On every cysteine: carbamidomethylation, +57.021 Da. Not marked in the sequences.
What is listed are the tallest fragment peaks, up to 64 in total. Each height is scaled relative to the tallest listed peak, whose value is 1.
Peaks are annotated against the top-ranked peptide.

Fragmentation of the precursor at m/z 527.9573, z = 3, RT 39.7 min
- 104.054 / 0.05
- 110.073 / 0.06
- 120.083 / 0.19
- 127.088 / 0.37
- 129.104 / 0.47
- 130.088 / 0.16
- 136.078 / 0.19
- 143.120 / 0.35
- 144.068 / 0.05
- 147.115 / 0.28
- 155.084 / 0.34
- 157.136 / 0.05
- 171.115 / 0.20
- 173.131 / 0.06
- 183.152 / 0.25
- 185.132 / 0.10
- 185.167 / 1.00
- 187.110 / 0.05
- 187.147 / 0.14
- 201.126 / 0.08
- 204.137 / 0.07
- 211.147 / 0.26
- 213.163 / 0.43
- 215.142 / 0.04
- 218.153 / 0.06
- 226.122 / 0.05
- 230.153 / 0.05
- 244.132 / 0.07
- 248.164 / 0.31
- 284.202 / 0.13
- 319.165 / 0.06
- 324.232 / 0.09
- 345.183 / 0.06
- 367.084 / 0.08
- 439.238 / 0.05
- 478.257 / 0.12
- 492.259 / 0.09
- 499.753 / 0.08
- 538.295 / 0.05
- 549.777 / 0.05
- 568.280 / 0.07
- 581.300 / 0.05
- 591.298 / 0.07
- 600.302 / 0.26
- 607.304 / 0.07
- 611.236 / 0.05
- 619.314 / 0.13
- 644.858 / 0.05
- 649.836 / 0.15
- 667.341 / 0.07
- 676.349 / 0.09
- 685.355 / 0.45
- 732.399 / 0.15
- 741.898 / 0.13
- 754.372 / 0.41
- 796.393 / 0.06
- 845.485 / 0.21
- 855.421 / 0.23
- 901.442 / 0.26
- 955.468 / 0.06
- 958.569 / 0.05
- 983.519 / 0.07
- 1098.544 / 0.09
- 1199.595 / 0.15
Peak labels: 147.115 y1; 248.164 y2; 478.257 y4; 607.304 y5; 754.372 y6; 855.421 y7; 983.519 y8; 492.259 y8^2; 1098.544 y9; 549.777 y9^2; 1199.595 y10; 600.302 y10^2; 649.836 y11^2; 685.355 y12^2; 741.898 y13^2; 213.163 b2; 284.202 b3; 129.104 y1-H2O; 130.088 y1-NH3; 230.153 y2-H2O; 591.298 y10-H2O^2; 676.349 y12-H2O^2; 185.167 a2; 143.120 int. AV-CO; 157.136 int. LA-CO; 171.115 int. AV; 173.131 int. VT-CO; 185.132 int. LA; 201.126 int. VT; 244.132 int. DK; 345.183 int. TDK; 120.083 imm(F)
Candidate sequences:
1) VLAVTDKTFETETK, secure
Modifications: none
Formula: C70H116N16O25
Monoisotopic mass: 1580.8298 Da
Precursor mass error: +12.8 ppm
Cleavages seen: 12 of 13
From protein: Thioredoxin (trxA, A0AAW9K564)
Neutral mass: 1580.850 Da
Order taken from the database: T11-E12

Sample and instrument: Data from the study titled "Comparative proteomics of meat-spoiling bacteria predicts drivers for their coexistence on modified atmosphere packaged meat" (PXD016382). Recorded for this sample: material: bacterial cells; medium: meat simulation medium; time: exponential growth phase. Proteolysis was carried out with trypsin. Fragment spectra were generated by HCD and measured on Q Exactive HF-X.